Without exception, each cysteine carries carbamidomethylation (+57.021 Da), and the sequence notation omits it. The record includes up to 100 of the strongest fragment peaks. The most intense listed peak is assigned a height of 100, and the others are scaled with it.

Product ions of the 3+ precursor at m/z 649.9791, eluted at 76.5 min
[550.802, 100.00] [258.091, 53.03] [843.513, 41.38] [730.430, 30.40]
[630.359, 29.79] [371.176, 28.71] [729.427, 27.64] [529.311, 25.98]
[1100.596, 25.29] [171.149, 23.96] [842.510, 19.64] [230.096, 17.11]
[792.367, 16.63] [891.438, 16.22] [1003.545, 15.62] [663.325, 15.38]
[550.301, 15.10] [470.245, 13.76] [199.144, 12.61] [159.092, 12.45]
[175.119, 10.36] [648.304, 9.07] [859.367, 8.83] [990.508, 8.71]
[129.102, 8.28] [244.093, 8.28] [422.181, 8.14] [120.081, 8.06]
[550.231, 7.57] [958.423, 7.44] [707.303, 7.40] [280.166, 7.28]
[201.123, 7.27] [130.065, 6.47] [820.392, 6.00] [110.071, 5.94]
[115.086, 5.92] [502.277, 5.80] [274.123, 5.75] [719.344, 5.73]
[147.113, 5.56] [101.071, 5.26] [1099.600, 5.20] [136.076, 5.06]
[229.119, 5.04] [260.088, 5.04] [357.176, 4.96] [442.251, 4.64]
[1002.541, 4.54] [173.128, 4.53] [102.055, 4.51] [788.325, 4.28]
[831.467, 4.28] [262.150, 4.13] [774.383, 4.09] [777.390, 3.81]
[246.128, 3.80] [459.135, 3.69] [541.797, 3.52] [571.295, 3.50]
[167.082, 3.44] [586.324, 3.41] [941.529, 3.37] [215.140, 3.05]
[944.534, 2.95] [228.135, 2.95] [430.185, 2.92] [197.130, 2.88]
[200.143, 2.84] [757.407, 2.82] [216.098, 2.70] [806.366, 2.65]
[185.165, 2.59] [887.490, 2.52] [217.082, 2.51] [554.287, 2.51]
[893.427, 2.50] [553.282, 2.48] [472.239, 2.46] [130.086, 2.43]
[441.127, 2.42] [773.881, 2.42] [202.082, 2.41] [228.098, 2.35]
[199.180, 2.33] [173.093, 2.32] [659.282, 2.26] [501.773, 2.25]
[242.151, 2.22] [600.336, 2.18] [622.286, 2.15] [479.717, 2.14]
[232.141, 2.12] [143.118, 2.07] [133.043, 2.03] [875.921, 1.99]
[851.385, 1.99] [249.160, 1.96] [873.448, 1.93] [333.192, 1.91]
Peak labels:
- 101.071: immonium Q
- 102.055: immonium E
- 129.102: a(2)+
- 133.043: immonium C(cam)
- 175.119: y(1)+
- 262.150: y(2)+
- 422.181: y(3)+
- 550.231: y(4)+
- 659.282: b(7)+
- 663.325: y(5)+
- 788.325: b(8)+
- 792.367: y(6)+
- 859.367: b(9)+
- 891.438: y(7)+
- 958.423: b(10)+
- 990.508: y(8)+
Candidates, best first:
- VGMEGGQEAVVVELQCSR - 90%
Mods: only the fixed ones
Elemental formula: C79H134N24O29S2
Calculated monoisotopic mass: 1946.9190 Da
Error: -1.8 ppm
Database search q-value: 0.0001
Species: Homo sapiens
Measured neutral mass: 1946.915 Da
Residues the ladder does not order: V1-Q7

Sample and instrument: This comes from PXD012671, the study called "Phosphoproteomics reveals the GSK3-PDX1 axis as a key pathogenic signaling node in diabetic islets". Species listed for the study: Homo sapiens and Mus musculus. The sample: material: pancreatic islets. Peptides were generated by digestion with trypsin. Note that the data were acquired on Q Exactive with HCD fragmentation.